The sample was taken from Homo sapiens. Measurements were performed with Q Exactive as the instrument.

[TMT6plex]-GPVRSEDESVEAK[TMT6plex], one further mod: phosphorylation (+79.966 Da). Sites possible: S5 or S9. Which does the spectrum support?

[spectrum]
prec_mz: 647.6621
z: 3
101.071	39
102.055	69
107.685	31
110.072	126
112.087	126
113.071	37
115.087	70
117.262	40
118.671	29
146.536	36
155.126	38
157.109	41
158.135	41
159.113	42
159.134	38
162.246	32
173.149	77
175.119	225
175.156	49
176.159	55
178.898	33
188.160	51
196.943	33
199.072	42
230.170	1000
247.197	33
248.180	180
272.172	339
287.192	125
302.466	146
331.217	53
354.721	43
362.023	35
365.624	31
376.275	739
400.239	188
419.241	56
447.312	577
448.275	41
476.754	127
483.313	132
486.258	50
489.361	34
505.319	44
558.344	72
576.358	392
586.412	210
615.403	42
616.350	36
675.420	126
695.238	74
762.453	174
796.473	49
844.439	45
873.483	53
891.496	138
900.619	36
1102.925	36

It is on S5, making the peptide [TMT6plex]-GPVRS[Phospho]EDESVEAK[TMT6plex]. What is seen for y5 at 762.453 and y6 at 891.496 fits S5 and does not fit S9.

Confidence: 99%
Fragment assignments: 102.055 imm(E) | 112.087 imm(R-NH3) | 230.170 intact tag | 287.192 b1 | 354.721 b5-H3PO4^2 | 376.275 y1 | 419.241 b6-H3PO4^2 | 447.312 y2 | 476.754 b7-H3PO4^2 | 483.313 b3 | 558.344 y3-H2O | 576.358 y3 | 675.420 y4 | 762.453 y5 | 873.483 y6-H2O | 891.496 y6